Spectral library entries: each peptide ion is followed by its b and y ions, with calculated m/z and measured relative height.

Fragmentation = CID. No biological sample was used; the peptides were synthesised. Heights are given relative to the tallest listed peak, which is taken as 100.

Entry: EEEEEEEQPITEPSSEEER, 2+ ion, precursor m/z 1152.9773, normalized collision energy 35
833.364 = 100.0% = y7
1273.591 = 97.7% = y11
1032.364 = 40.2% = b8
1063.454 = 38.1% = y9
1472.591 = 29.8% = b12
962.406 = 27.0% = y8
1242.501 = 16.8% = b10
1401.649 = 10.8% = y12
1343.548 = 10.5% = b11
904.305 = 10.5% = b7
1530.692 = 5.5% = y13
775.263 = 5.3% = b6
1659.734 = 3.5% = y14
646.220 = 3.5% = b5
388.135 = 3.4% = b3
1088.456 = 3.1% = y18^2+
1176.538 = 2.7% = y10
649.279 = 2.5% = y5
517.178 = 2.2% = b4
1023.935 = 2.0% = y17^2+
433.204 = 1.9% = y3
959.413 = 1.9% = y16^2+
562.247 = 1.3% = y4
1129.417 = 1.2% = b9
1788.777 = 1.1% = y15
736.311 = 1.1% = y6
1872.750 = 1.0% = b16
1656.676 = 0.9% = b14
1569.644 = 0.5% = b13
1743.708 = 0.4% = b15
830.371 = 0.4% = y14^2+
1917.820 = 0.2% = y16
532.231 = 0.1% = y9^2+
637.299 = 0.1% = y11^2+

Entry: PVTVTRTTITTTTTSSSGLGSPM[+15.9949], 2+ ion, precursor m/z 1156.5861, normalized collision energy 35
969.573 = 100.0% = b9
1343.599 = 42.1% = y14
1070.620 = 40.4% = b10
1474.811 = 39.6% = b14
1906.013 = 33.6% = b19
1272.716 = 31.0% = b12
1561.843 = 24.2% = b15
1373.763 = 23.6% = b13
1171.668 = 21.3% = b11
1040.456 = 19.9% = y11
838.361 = 19.1% = y9
1735.907 = 18.3% = b17
1242.552 = 15.3% = y13
1648.875 = 14.7% = b16
1008.002 = 14.2% = y20^2+
1025.537 = 14.1% = b21^2+
939.409 = 13.4% = y10
856.489 = 13.0% = b8
1141.504 = 12.7% = y12
1963.034 = 11.7% = b20
751.329 = 9.9% = y8
1074.063 = 8.9% = b22^2+
755.441 = 7.4% = b7
1456.684 = 7.4% = y15
1792.929 = 7.2% = b18
577.265 = 7.2% = y6
1108.060 = 6.3% = y22^2+
654.393 = 5.7% = b6
664.297 = 5.2% = y7
953.510 = 4.7% = b19^2+
1557.731 = 3.9% = y16
1058.526 = 3.8% = y21^2+
958.467 = 3.6% = y19^2+
1814.880 = 3.0% = y18
1658.779 = 3.0% = y17
781.425 = 2.3% = b15^2+
520.244 = 2.3% = y5
1915.928 = 1.6% = y19
350.138 = 1.5% = y3
397.245 = 1.3% = b4
982.021 = 1.3% = b20^2+
407.159 = 1.0% = y4
687.385 = 0.9% = b13^2+
498.292 = 0.4% = b5

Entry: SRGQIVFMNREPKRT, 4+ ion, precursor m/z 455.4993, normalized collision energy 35
589.809 = 100.0% = y9^2+
542.305 = 34.3% = b5
639.343 = 31.1% = y10^2+
393.541 = 19.9% = y9^3+
393.733 = 19.9% = y6^2+
659.838 = 19.8% = b11^2+
516.274 = 15.4% = y8^2+
429.220 = 14.6% = b4
517.266 = 13.3% = b9^2+
251.161 = 11.2% = y4^2+
426.564 = 10.1% = y10^3+
641.373 = 8.5% = b6
321.190 = 3.6% = b6^2+
271.656 = 2.6% = b5^2+
501.314 = 2.3% = y4
404.262 = 2.2% = y3
695.885 = 2.1% = y11^2+
394.724 = 2.0% = b7^2+
344.519 = 1.7% = y8^3+
630.357 = 1.3% = y5
276.167 = 1.3% = y2
440.228 = 1.2% = b11^3+
788.425 = 1.1% = y13^2+
788.441 = 1.1% = b7
515.277 = 1.0% = b13^3+
450.754 = 0.9% = y7^2+
215.114 = 0.9% = b4^2+
464.259 = 0.7% = y11^3+
567.311 = 0.7% = b14^3+
595.317 = 0.6% = b10^2+
300.839 = 0.5% = y7^3+
301.162 = 0.5% = b3
460.245 = 0.4% = b8^2+
244.140 = 0.4% = b2
577.986 = 0.3% = y14^3+
315.682 = 0.2% = y5^2+
397.213 = 0.2% = b10^3+
210.790 = 0.1% = y5^3+
772.412 = 0.1% = b13^2+
708.364 = 0.1% = b12^2+
1033.525 = 0.1% = b9
919.482 = 0.1% = b8
151.085 = 0.1% = b3^2+

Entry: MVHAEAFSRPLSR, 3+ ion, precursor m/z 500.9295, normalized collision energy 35
635.836 = 100.0% = y11^2+
567.307 = 50.4% = y10^2+
568.255 = 33.9% = b5
531.788 = 22.5% = y9^2+
685.370 = 17.7% = y12^2+
368.175 = 14.2% = b3
467.267 = 10.8% = y8^2+
472.288 = 5.9% = y4
628.389 = 4.2% = y5
439.212 = 3.7% = b4
515.250 = 3.7% = b9^2+
231.116 = 3.1% = b2
639.292 = 3.0% = b6
393.684 = 1.9% = b7^2+
786.360 = 1.9% = b7
314.698 = 1.7% = y5^2+
175.119 = 1.6% = y1
437.200 = 1.5% = b8^2+
663.835 = 1.3% = b12^2+
431.748 = 1.3% = y7^2+
563.777 = 1.2% = b10^2+
358.214 = 0.9% = y6^2+
620.319 = 0.9% = b11^2+
715.421 = 0.6% = y6
862.489 = 0.4% = y7
320.150 = 0.4% = b6^2+
220.110 = 0.3% = b4^2+
375.235 = 0.3% = y3
184.591 = 0.2% = b3^2+
873.392 = 0.2% = b8
933.526 = 0.2% = y8
262.151 = 0.1% = y2
188.121 = 0.1% = y3^2+
1029.493 = 0.1% = b9

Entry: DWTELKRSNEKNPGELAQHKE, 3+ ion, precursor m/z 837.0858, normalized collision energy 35
1008.511 = 100.0% = y9
1117.551 = 82.4% = b19^2+
1049.022 = 61.8% = b18^2+
694.352 = 56.2% = b11^2+
1104.572 = 37.5% = y19^2+
751.373 = 31.0% = b12^2+
1122.554 = 29.6% = y10
984.992 = 28.9% = b17^2+
725.394 = 23.7% = y6
949.474 = 22.4% = b16^2+
989.527 = 19.3% = y17^2+
892.932 = 17.1% = b15^2+
868.937 = 15.4% = y15^2+
932.985 = 15.4% = y16^2+
1054.048 = 14.8% = y18^2+
911.458 = 14.0% = y8
413.214 = 12.1% = y3
1259.601 = 11.7% = b10
612.310 = 11.6% = y5
790.887 = 9.8% = y14^2+
276.155 = 8.7% = y2
1387.696 = 7.7% = b11
630.304 = 7.5% = b10^2+
504.759 = 7.2% = y9^2+
773.383 = 7.0% = b6
690.349 = 6.9% = y12^2+
561.781 = 6.0% = y10^2+
929.484 = 5.9% = b7
625.828 = 5.5% = y11^2+
1501.739 = 5.4% = b12
645.288 = 5.2% = b5
1130.559 = 5.1% = b9
854.437 = 4.9% = y7
1250.649 = 4.8% = y11
302.114 = 4.8% = b2
541.273 = 4.1% = y4
532.204 = 3.5% = b4
828.410 = 3.5% = b14^2+
465.246 = 3.4% = b7^2+
747.371 = 3.2% = y13^2+
1016.516 = 2.7% = b8
565.783 = 2.5% = b9^2+
403.161 = 2.4% = b3
1181.599 = 1.8% = b20^2+
508.762 = 1.6% = b8^2+
456.233 = 1.2% = y8^2+
363.201 = 1.0% = y6^2+
1379.691 = 0.8% = y12
387.195 = 0.6% = b6^2+
1197.612 = 0.6% = y20^2+
1580.766 = 0.4% = y14
271.140 = 0.4% = y4^2+
1598.792 = 0.2% = b13
1493.734 = 0.2% = y13
1736.867 = 0.1% = y15
1968.977 = 0.1% = b17
1655.814 = 0.1% = b14
1784.856 = 0.1% = b15

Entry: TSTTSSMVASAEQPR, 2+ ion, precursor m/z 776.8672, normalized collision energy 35
758.379 = 100.0% = y7
687.342 = 47.6% = y6
1281.563 = 29.0% = b13
600.310 = 28.9% = y5
857.448 = 26.9% = y8
529.273 = 26.1% = y4
988.488 = 19.7% = y9
272.172 = 18.9% = y2
866.392 = 14.9% = b9
400.230 = 13.1% = y3
1153.504 = 11.3% = b12
795.355 = 8.9% = b8
1263.600 = 8.4% = y12
1075.520 = 7.9% = y10
953.424 = 7.1% = b10
696.287 = 6.1% = b7
1162.552 = 5.2% = y11
632.304 = 4.7% = y12^2+
494.748 = 3.8% = y9^2+
726.343 = 3.5% = y14^2+
1024.462 = 2.9% = b11
478.214 = 2.2% = b5
565.246 = 2.1% = b6
429.227 = 2.1% = y8^2+
391.182 = 2.0% = b4
290.135 = 1.1% = b3
538.264 = 0.9% = y10^2+

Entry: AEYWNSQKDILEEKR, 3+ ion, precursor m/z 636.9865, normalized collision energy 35
854.936 = 100.0% = y13^2+
773.405 = 52.6% = y12^2+
561.299 = 34.4% = y4
561.746 = 34.4% = b9^2+
680.365 = 34.2% = y11^2+
674.383 = 32.9% = y5
394.237 = 19.4% = y6^2+
1122.485 = 14.1% = b9
303.214 = 13.4% = y2
623.344 = 8.3% = y10^2+
432.257 = 8.1% = y3
515.798 = 8.0% = y8^2+
787.467 = 6.9% = y6
919.458 = 6.7% = y14^2+
201.087 = 6.4% = b2
902.494 = 6.0% = y7
364.150 = 5.8% = b3
337.695 = 5.5% = y5^2+
550.230 = 5.5% = b4
803.873 = 5.5% = b13^2+
1235.569 = 5.3% = b10
618.288 = 4.7% = b10^2+
739.352 = 3.4% = b12^2+
579.828 = 2.7% = y9^2+
664.273 = 1.9% = b5
504.233 = 1.7% = b8^2+
451.751 = 1.4% = y7^2+
879.363 = 1.3% = b7
1348.653 = 1.2% = b11
1030.589 = 1.2% = y8
751.305 = 0.9% = b6
867.920 = 0.8% = b14^2+
1007.458 = 0.8% = b8
1245.680 = 0.5% = y10
281.153 = 0.5% = y4^2+
216.632 = 0.4% = y3^2+
1477.696 = 0.4% = b12
1158.648 = 0.3% = y9
1606.738 = 0.2% = b13
1359.723 = 0.2% = y11

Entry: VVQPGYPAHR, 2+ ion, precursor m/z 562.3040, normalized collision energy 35
797.405 = 100.0% = y7
327.203 = 27.8% = b3
480.268 = 18.2% = y4
463.236 = 14.4% = y8^2+
199.144 = 12.8% = b2
644.340 = 8.4% = b6
399.206 = 7.9% = y7^2+
175.119 = 5.6% = y1
312.178 = 5.3% = y2
512.770 = 5.2% = y9^2+
481.277 = 5.1% = b5
925.464 = 3.8% = y8
700.353 = 3.1% = y6
643.331 = 2.2% = y5
949.489 = 2.2% = b9
424.255 = 1.6% = b4
812.430 = 0.5% = b8
383.215 = 0.3% = y3
475.248 = 0.2% = b9^2+
322.169 = 0.2% = y5^2+
741.393 = 0.1% = b7
1024.532 = 0.1% = y9